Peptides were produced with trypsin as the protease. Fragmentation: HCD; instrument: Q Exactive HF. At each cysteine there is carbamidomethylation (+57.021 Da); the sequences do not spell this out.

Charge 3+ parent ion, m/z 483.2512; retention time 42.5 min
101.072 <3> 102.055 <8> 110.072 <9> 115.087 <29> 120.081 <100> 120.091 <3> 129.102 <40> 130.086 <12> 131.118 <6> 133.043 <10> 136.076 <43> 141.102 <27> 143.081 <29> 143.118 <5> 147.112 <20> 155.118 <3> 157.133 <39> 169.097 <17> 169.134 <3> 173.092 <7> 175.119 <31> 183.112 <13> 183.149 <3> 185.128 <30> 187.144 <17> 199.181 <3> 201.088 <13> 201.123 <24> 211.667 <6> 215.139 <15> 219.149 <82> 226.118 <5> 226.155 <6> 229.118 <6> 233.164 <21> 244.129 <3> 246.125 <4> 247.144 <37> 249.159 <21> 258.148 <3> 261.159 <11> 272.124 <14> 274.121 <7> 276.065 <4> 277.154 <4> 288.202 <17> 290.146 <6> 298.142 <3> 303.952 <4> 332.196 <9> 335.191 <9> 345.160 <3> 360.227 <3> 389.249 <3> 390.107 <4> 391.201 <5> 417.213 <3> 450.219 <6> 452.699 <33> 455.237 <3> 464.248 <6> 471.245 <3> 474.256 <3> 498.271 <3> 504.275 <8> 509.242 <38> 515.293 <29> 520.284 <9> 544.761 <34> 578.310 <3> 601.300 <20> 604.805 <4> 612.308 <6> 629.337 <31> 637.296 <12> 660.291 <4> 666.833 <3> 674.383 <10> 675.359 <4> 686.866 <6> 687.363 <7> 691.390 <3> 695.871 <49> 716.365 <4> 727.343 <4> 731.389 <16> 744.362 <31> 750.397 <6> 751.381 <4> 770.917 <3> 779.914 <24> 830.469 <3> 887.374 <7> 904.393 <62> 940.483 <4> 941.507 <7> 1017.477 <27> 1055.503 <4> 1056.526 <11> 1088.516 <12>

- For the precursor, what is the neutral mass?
  Take the m/z, subtract 1.00728, multiply what remains by 3, and you get 1446.732 Da.

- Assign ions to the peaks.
  y1 = 175.119, y2 = 290.146, y4 = 515.293, y4^2 = 258.148, y5 = 629.337, y6 = 744.362, y7 = 904.393, y7^2 = 452.699, y8 = 1017.477, y8^2 = 509.242, y9 = 1088.516, y9^2 = 544.761, y10^2 = 601.300, b2 = 247.144, b3 = 360.227, y4-NH3 = 498.271, y5-NH3 = 612.308, y6-NH3 = 727.343, y7-NH3 = 887.374, a2 = 219.149, internal LA-CO = 157.133, internal LA = 185.128, internal PK = 226.155, internal FL-CO = 233.164, internal KD = 244.129, internal LC-CO = 246.125, internal FL = 261.159, internal LC = 274.121, internal CD = 276.065, internal FLA = 332.196, internal ALC = 345.160, internal CDN = 390.107, imm(F) = 120.081, imm(C(cam)) = 133.043

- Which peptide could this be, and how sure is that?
  VFLALCDNPKDR
Confidence: 0.99

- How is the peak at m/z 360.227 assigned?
  For m/z 360.227, the assignment is b3: the first 3 residues (VFL), charge 1+.

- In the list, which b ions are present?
  b2 and b3.